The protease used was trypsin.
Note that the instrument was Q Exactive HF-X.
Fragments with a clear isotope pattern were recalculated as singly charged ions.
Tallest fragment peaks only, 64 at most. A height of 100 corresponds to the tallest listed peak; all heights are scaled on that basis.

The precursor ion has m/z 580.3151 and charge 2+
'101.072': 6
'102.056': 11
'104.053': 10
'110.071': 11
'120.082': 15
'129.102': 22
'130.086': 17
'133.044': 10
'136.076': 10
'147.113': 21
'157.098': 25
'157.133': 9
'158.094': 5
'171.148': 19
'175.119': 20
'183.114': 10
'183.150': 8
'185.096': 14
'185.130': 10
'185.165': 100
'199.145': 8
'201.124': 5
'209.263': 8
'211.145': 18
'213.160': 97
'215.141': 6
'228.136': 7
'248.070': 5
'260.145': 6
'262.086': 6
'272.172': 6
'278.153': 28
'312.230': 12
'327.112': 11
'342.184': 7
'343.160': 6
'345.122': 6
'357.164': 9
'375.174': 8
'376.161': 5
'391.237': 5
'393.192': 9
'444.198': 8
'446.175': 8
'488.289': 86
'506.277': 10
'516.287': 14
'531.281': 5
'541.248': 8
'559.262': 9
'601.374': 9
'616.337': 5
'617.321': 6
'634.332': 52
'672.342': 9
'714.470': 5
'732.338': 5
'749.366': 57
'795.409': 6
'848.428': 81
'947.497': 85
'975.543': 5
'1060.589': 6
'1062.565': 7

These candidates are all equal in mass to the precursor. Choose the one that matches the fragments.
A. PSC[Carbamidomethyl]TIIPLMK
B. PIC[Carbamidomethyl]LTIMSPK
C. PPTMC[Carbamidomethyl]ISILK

Result: A, PSC[Carbamidomethyl]TIIPLMK. Number of matched b and y ions: 13 for A, 3 for B and 2 for C.

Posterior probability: 99%
Interpreted peaks: {"104.053": "immonium M", "129.102": "y1-H2O", "130.086": "y1-NH3", "133.044": "immonium C(cam)", "147.113": "y1", "157.098": "a2", "185.096": "b2", "260.145": "y2-H2O", "278.153": "y2", "327.112": "b3-H2O", "342.184": "int(PLM)", "345.122": "b3", "391.237": "y3", "446.175": "b4", "488.289": "y4", "541.248": "b5-H2O", "559.262": "b5", "601.374": "y5", "672.342": "b6", "714.470": "y6", "975.543": "y8", "1062.565": "y9"}